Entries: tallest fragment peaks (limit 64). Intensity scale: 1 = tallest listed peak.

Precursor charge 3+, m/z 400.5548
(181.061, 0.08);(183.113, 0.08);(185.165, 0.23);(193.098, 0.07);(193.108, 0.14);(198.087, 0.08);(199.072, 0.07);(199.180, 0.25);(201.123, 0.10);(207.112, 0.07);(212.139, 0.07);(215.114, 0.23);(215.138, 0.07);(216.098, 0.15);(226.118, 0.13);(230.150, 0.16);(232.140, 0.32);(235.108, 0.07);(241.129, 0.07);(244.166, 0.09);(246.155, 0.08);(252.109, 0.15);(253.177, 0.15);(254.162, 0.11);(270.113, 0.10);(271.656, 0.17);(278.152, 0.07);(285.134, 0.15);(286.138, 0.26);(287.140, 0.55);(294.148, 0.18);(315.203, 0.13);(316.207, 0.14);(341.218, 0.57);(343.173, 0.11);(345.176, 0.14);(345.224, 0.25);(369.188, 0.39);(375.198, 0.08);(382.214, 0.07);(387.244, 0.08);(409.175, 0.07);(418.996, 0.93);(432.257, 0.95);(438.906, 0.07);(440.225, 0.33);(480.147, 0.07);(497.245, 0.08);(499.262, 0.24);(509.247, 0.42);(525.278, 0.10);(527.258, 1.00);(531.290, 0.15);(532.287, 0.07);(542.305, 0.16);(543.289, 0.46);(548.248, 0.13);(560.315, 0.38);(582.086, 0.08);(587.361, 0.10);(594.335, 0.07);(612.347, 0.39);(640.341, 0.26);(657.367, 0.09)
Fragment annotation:
232.140 y2
345.224 y3
432.257 y4
560.315 y5
254.162 b2
369.188 b3
440.225 b4
527.258 b5
640.341 b6
215.114 y2-NH3
542.305 y5-H2O
543.289 y5-NH3
271.656 y5-H2O(2+)
509.247 b5-H2O
499.262 a5
612.347 a6
183.113 int SL-H2O
198.087 int QS-H2O
201.123 int SL
216.098 int QS
Proposed peptide: RPDASLQSIGR
Match confidence: almost certain, 99%
Modifications: none | Theoretical neutral mass: 1198.6418 Da | Intensity explained: 50% | Bond coverage: 8 of 10 | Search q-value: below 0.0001 | Source protein: N-acetylmuramoyl-L-alanine amidase (amiB, Q8KGB4) | Position in protein: 134-144

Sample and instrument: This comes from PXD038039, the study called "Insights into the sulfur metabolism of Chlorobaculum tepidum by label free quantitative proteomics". Sample origin: Chlorobaculum tepidum TLS. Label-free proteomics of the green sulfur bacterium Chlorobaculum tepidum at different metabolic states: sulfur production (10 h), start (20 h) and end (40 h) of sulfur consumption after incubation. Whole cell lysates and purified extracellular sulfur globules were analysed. Sample conditions: material: whole cell lysate; time: 40 hours post incubation. Proteins were proteolysed with trypsin. Method used for fragmentation: HCD.